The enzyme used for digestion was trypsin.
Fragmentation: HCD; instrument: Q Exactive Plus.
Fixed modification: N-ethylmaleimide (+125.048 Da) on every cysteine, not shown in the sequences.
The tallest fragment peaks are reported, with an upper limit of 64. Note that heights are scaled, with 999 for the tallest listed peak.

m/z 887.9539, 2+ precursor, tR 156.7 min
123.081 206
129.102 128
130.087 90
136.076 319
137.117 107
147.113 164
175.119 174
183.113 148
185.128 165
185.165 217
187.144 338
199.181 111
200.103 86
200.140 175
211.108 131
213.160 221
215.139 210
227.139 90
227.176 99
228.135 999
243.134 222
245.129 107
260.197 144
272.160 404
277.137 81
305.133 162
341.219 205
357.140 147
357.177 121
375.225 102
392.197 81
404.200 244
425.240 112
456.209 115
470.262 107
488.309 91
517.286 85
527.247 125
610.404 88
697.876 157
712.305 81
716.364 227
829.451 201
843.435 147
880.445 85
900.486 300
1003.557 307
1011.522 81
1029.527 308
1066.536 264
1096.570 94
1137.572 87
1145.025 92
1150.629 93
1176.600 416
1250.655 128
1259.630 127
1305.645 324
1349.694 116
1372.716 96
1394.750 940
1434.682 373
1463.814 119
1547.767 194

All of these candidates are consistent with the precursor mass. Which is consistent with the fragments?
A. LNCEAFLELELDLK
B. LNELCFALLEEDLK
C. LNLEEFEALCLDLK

It is C, LNLEEFEALCLDLK.

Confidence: confident, 99%
Marked peaks: b2 (228.14) | y9 (1176.60) | y11 (1434.68) | y10 (1305.65) | y8 (1029.53) | y7 (900.49) | y5 (716.36) | b3 (341.22) | y6 (829.45) | y12 (1547.77) | a2 (200.14) | y1 (147.11) | y2 (260.20) | b2-17 (211.11) | y1-18 (129.10) | int NLE (357.18) | b4 (470.26) | y3 (375.23) | y4 (488.31) | y1-17 (130.09) | y8-18 (1011.52)